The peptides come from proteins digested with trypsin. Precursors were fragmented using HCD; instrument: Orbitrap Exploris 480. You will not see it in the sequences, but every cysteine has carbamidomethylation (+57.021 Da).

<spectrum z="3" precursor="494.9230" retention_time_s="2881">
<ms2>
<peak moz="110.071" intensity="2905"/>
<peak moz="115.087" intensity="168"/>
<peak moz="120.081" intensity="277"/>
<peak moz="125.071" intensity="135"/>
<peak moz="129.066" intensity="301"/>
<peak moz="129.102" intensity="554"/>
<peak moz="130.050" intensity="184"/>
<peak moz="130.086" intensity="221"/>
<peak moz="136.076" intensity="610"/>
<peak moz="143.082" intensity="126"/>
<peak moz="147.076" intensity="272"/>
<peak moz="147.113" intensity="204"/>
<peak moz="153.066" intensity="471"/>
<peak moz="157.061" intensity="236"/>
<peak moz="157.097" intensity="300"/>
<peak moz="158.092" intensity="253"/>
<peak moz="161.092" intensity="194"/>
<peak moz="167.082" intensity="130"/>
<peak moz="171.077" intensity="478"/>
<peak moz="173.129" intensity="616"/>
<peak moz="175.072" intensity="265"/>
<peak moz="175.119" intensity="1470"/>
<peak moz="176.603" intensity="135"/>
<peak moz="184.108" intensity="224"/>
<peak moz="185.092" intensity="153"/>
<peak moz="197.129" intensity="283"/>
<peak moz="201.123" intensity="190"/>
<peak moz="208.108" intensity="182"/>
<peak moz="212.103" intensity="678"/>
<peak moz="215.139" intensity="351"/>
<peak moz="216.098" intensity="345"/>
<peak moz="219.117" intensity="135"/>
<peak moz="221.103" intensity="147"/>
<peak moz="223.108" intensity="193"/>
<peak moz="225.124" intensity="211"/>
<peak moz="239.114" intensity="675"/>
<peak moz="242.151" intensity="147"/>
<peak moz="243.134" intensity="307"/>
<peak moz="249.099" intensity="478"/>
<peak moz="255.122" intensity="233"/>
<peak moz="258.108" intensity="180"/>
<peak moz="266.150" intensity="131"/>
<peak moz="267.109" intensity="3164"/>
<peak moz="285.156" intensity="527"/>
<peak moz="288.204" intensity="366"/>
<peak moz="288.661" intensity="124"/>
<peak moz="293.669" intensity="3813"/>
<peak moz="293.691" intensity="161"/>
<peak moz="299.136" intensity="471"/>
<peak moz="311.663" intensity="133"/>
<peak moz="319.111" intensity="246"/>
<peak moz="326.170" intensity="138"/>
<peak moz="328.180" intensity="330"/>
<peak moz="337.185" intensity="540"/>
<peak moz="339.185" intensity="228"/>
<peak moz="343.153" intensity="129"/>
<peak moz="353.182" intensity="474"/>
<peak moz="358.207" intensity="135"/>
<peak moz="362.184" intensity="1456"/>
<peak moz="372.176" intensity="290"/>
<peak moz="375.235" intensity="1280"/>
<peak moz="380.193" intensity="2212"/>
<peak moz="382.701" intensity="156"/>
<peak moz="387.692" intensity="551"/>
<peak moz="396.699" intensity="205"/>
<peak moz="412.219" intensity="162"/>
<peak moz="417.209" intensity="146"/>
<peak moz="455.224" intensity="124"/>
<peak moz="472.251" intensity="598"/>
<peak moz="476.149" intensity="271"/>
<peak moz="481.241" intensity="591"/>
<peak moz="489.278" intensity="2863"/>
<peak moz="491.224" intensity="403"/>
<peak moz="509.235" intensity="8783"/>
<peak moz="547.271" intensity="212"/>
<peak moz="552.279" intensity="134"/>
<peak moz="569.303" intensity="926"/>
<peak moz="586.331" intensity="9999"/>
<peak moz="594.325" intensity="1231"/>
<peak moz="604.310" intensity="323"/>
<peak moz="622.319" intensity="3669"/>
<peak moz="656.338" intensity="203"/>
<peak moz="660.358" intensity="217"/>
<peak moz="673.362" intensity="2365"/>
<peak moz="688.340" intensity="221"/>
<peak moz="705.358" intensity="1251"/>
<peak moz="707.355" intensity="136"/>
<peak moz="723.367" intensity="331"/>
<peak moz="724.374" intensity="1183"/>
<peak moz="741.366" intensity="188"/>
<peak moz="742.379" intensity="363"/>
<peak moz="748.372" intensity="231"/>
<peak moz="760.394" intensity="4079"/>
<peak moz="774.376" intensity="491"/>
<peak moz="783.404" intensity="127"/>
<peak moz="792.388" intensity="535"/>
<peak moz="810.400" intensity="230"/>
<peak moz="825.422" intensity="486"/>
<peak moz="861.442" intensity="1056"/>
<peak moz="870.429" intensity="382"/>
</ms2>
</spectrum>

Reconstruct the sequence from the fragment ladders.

Charge 3+ and m/z 494.9230 put the neutral mass of the precursor at 1481.747 Da.

Stepping through the y ions from the C-terminus, beginning from water plus a proton (19.018):
y1 175.119: +156.101 = R
y2 288.204: +113.085 = L/I
y3 375.235: +87.031 = S
y4 489.278: +114.043 = N
y5 586.331: +97.053 = P
y6 673.362: +87.031 = S
y7 760.394: +87.032 = S
y8 861.442: +101.048 = T
Gap from the last y ion to MH+: 621.31 = residues not identified by this step

b series from the N-terminal end, starting value H+ (1.007):
b2 267.109: +266.102 = a gap consistent with E + H
b3 380.193: +113.084 = L/I
b4 509.235: +129.042 = E
b5 622.319: +113.084 = L/I
b6 723.367: +101.048 = T
b7 810.400: +87.033 = S

Putting the steps together: [266.102]LELTSSPNSLR. This is not a full sequence. Leu and Ile weigh the same, so both are written L.

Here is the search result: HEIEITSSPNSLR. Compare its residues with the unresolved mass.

The gap of 266.102 is HE, calculated 266.102.
Peptide mass: 1481.747 Da (calculated).

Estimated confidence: 0.99
Fragment annotation: 110.071 imm H; 147.076 internal-SS-CO; 157.061 internal-SS-H2O; 157.097 internal-SP-CO; 158.092 y1-NH3; 167.082 internal-SP-H2O; 173.129 internal-SL-CO; 175.072 internal-SS; 175.119 y1; 184.108 internal-PN-CO; 185.092 internal-SP; 197.129 internal-IT-H2O; 201.123 internal-SL; 212.103 internal-PN; 215.139 internal-IT; 225.124 internal-EI-H2O; 239.114 a2; 243.134 internal-EI; 249.099 b2-H2O; 255.122 b4++; 267.109 b2; 285.156 y5-NH3++; 288.204 y2; 293.669 y5++; 299.136 internal-SPN; 311.663 b5++; 328.180 y6-H2O++; 337.185 y6++; 353.182 b6-H2O++; 358.207 y3-NH3; 362.184 b6++; 372.176 internal-EIE; 375.235 y3; 380.193 b3; 396.699 b7-H2O++; 412.219 internal-PNSL; 472.251 y4-NH3; 481.241 a4; 489.278 y4; 491.224 b4-H2O; 509.235 b4; 569.303 y5-NH3; 586.331 y5; 594.325 a5; 604.310 b5-H2O; 622.319 b5; 656.338 y6-NH3; 673.362 y6; 705.358 b6-H2O; 723.367 b6; 742.379 y7-H2O; 760.394 y7; 792.388 b7-H2O; 810.400 b7; 861.442 y8